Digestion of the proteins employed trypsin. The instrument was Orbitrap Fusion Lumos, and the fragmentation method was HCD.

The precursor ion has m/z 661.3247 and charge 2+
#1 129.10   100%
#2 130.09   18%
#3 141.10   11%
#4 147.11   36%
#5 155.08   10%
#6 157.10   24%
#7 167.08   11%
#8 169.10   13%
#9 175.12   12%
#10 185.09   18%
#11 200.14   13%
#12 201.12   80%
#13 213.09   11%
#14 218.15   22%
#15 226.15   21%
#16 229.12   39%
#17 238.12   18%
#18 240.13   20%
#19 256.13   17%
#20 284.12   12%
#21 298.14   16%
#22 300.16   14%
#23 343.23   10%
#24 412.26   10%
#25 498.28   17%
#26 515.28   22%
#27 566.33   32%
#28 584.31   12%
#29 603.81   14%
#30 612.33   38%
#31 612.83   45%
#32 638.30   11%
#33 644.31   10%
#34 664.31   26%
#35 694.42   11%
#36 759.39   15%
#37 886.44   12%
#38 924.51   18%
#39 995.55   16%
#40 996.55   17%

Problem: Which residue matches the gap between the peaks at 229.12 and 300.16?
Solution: The peaks are 71.04 apart, matching alanine (A) with residue mass 71.04.

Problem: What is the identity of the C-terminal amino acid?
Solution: Residue: lysine (K).

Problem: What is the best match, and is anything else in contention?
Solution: DIATEKPGS[+79.9663]PVK
Chance of being right: 99%
Lower-ranked matches: none

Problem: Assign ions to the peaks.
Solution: 129.10 = y1-H2O, 201.12 = a2, 612.83 = precursor-H3PO4^2+i, 229.12 = b2, 612.33 = precursor-H3PO4^2, 147.11 = y1, 566.33 = y6-H3PO4, 664.31 = y6, 226.15 = int KP, 924.51 = y9-H3PO4, 130.09 = y1-NH3, 996.55 = y10-H3PO4+i, 498.28 = y10-H3PO4^2, 995.55 = y10-H3PO4, 300.16 = b3, 603.81 = y11^2, 694.42 = y7-H3PO4, 155.08 = int PG, 343.23 = y3, 412.26 = y4-H3PO4

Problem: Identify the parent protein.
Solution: Beta-adducin (Add2, Q9QYB8), residues 586 to 597.

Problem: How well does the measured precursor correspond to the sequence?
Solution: Since the calculated m/z is 661.3236, the error works out to +1.7 ppm.

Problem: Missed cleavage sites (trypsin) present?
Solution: None present.